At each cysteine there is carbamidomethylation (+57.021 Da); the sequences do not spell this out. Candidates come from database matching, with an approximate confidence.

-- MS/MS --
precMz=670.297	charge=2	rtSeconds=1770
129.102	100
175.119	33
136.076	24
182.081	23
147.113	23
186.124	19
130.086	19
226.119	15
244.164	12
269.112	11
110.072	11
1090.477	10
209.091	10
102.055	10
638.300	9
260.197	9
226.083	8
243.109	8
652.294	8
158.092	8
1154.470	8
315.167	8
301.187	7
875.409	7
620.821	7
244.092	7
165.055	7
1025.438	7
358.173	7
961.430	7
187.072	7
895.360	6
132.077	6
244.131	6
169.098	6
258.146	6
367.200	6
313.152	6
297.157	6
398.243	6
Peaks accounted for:
147.113: y1
260.197: y2
1154.470: y9
186.124: b2
315.167: b3
129.102: y1-H2O
130.086: y1-NH3
961.430: y8-CH4SO
1090.477: y9-CH4SO
169.098: b2-NH3
297.157: b3-H2O
638.300: precursor-CH4SO^2+
102.055: E immonium
Putative peptide: GKENDMEM[+15.9949]EIK
Estimated probability: 45%
Next best: GKENDM[+15.9949]EMEIK - 45%
The peaks do not settle the modification site.
Taxon: Homo sapiens

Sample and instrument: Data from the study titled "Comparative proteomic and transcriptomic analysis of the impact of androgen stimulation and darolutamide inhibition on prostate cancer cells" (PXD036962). Sample from Homo sapiens. Proteins were proteolysed with trypsin. Instrument: Q Exactive Plus, HCD.